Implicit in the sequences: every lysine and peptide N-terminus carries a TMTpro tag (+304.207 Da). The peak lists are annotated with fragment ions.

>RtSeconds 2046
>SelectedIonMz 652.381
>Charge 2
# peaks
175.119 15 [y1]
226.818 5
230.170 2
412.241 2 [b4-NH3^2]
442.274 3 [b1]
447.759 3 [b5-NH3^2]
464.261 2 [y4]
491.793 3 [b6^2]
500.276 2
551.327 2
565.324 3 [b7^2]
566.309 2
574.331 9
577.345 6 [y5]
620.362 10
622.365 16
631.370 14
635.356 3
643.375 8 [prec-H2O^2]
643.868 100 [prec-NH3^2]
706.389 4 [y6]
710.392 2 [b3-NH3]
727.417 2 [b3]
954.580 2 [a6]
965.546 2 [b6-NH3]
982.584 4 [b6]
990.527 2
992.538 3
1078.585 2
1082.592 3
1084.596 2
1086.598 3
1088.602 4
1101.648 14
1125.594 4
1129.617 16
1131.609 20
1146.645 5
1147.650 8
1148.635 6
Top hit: HREIAAFR
Conf.: 0.99
Modifications: only the fixed ones | Theoretical neutral mass: 1302.7481 Da | Matched intensity: 51% | Bond coverage: 6 of 7 | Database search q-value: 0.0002 | Observed mass: 1302.747 Da | Order taken from the database: none

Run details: Protein cleavage by trypsin. Data were collected on Orbitrap Fusion Lumos.